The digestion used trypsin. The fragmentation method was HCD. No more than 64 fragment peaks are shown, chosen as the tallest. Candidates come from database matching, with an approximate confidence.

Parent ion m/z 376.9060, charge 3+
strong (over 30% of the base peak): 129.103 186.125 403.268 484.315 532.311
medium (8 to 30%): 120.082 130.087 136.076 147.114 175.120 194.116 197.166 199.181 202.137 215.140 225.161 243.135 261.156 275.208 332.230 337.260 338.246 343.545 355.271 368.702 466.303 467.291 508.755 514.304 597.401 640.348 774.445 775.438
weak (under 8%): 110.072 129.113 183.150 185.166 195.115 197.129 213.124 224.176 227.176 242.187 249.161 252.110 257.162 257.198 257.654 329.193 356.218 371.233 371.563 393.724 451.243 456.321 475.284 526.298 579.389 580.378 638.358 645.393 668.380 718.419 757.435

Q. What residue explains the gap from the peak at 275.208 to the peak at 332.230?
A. The distance between the peaks is 57.022, which fits the residue mass of glycine (G), 57.021.

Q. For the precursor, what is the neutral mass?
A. Neutral mass = 3 × (m/z − 1.00728) = 1127.696 Da.

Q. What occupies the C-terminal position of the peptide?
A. The residue is lysine (K).

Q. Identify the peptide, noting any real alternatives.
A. KLIELQ[Deamidated]AGKK
Assignment confidence: 99%
Other possibilities: none found

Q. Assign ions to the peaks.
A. 129.103 [y_1-H2O]; 130.087 [y_1-NH3]; 147.114 [y_1]; 186.125 [GK internal]; 199.181 [LI-CO internal]; 202.137 [y_4++]; 215.140 [IE-CO internal]; 224.176 [b_2-H2O]; 225.161 [b_2-NH3]; 227.176 [LI internal]; 242.187 [b_2]; 243.135 [IE internal]; 257.162 [AGK internal]; 257.198 [y_2-H2O]; 275.208 [y_2]; 332.230 [y_3]; 337.260 [b_3-H2O]; 338.246 [b_3-NH3]; 355.271 [b_3]; 356.218 [LIE internal]; 371.233 [precursor-NH3+++]; 403.268 [y_4]; 456.321 [a_4]; 466.303 [b_4-H2O]; 467.291 [b_4-NH3]; 484.315 [b_4]; 532.311 [y_5]; 579.389 [b_5-H2O]; 580.378 [b_5-NH3]; 597.401 [b_5]; 645.393 [y_6]; 774.445 [y_7]

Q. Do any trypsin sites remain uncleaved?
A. The enzyme failed to cut after K1 and K9, giving a count of 2.